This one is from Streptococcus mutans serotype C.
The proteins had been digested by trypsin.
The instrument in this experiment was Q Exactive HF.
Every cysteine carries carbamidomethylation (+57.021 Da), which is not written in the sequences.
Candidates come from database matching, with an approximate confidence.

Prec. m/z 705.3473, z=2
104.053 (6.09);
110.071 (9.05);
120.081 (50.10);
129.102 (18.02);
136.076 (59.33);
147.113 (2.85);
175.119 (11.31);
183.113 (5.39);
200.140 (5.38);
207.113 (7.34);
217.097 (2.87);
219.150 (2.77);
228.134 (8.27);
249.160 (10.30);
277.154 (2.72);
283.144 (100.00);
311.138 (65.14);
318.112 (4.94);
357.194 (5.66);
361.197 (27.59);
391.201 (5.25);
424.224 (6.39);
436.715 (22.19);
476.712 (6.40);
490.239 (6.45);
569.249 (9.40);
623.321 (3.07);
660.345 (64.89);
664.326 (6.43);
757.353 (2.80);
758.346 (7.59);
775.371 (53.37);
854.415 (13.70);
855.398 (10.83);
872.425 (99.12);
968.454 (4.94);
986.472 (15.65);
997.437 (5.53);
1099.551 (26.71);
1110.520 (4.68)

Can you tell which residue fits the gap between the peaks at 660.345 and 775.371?
For a gap of 115.026, the match is aspartate (D), with residue mass 115.027.

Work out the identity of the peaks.
175.119 y(1), 361.197 y(2), 490.239 y(3), 660.345 y(5), 775.371 y(6), 872.425 y(7), 436.715 y(7)^2, 986.472 y(8), 1099.551 y(9), 311.138 b(2), 424.224 b(3), 758.346 y(6)-NH3, 854.415 y(7)-H2O, 855.398 y(7)-NH3, 968.454 y(8)-H2O, 283.144 a(2), 200.140 internal IN-CO, 228.134 internal IN, 249.160 internal YI-CO, 277.154 internal YI, 120.081 imm(F), 136.076 imm(Y)

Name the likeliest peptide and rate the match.
FYINPDGLEWR
Certainty: 0.99
Runners-up: none

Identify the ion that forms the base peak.
Ion a(2) is the peak at m/z 283.144: the first 2 residues (FY), charge 1+, minus CO.